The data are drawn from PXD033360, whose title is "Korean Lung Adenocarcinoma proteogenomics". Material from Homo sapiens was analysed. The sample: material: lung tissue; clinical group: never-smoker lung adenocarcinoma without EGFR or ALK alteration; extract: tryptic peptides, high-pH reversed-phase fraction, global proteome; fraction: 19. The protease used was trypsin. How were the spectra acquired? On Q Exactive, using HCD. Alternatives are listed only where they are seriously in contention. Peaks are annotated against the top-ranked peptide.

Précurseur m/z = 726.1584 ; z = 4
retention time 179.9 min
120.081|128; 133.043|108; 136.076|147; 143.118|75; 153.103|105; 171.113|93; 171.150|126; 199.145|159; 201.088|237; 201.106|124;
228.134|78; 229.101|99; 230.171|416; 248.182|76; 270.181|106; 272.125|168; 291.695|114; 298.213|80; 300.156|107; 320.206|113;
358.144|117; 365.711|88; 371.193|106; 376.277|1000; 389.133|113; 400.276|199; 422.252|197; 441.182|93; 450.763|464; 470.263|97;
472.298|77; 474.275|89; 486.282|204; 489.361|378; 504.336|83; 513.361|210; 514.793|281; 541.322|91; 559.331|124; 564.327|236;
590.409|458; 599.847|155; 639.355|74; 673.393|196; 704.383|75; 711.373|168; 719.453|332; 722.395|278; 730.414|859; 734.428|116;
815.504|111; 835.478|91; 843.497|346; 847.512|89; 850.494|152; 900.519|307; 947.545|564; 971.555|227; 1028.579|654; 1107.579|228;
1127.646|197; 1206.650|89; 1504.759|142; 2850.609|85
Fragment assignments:
376.277  y1 +K[TMT6plex]
489.361  y2 +I
590.409  y3 +T
719.453  y4 +E
850.494  y5 +M
947.545  y6 +P
474.275  y6^2
1107.579  y7 +C[Carbamidomethyl]
1206.650  y8 +V
400.276  b2 +[TMT6plex]-GL
513.361  b3 +L
673.393  b4 +C[Carbamidomethyl]
730.414  b5 +G
843.497  b6 +L
900.519  b7 +G
971.555  b8 +A
1028.579  b9 +G
1127.646  b10 +V
815.504  a6
143.118  internal GL-28
171.113  internal GL
171.150  internal VV-28
199.145  internal VV
201.088  internal AE
201.106  internal PM-28
228.134  internal GLG
229.101  internal PM
270.181  internal AVV
272.125  internal AEA
298.213  internal VVV
300.156  internal VAE
358.144  internal PME
371.193  internal VAEA
389.133  internal C[Carbamidomethyl]PM
133.043  immonium C(cam)
230.171  whole tag
Suggested sequence: [TMT6plex]-GLLC[Carbamidomethyl]GLGAGVAEAVVVVC[Carbamidomethyl]PMETIK[TMT6plex] - confident
Theoretical neutral mass: 2900.5943 Da
Backbone bonds with an ion: 17 of 23
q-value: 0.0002